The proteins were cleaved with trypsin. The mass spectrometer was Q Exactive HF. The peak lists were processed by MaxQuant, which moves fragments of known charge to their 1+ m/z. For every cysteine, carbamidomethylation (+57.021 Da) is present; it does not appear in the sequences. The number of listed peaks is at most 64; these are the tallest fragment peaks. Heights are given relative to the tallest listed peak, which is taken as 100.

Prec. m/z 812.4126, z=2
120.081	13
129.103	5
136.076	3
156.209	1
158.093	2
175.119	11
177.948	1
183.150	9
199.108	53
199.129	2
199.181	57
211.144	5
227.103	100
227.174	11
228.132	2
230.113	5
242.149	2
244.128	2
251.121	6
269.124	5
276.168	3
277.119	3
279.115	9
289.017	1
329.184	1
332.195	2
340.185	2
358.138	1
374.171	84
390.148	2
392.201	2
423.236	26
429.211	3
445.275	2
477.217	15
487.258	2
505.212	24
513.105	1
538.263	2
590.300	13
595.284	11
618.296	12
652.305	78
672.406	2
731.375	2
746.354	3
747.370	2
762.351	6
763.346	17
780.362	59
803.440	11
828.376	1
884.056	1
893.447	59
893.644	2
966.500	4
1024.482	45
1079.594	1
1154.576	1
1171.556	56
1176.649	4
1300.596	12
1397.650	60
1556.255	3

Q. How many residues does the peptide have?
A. A total of 14 residues.

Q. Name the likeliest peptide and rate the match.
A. IIPEFMLQGGDFTR
ID confidence: 0.99

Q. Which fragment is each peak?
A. imm. F at 120.081 | y1-NH3 at 158.093 | y1 at 175.119 | IP-CO internal at 183.150 | PE-CO internal at 199.108 | a2 at 199.181 | IP internal at 211.144 | PE internal at 227.103 | b2 at 227.174 | LQ internal at 242.149 | FM-CO internal at 251.121 | y2 at 276.168 | EF internal at 277.119 | FM internal at 279.115 | IPE internal at 340.185 | QGGD internal at 358.138 | PEF internal at 374.171 | FML internal at 392.201 | y3 at 423.236 | IPEF internal at 487.258 | PEFM internal at 505.212 | y4 at 538.263 | y5 at 595.284 | PEFML internal at 618.296 | y6 at 652.305 | b6 at 731.375 | PEFMLQ internal at 746.354 | y7-H2O at 762.351 | y7 at 780.362 | y8 at 893.447 | y9 at 1024.482 | y10 at 1171.556 | y11 at 1300.596 | y12 at 1397.650

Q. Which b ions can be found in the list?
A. b2 and b6.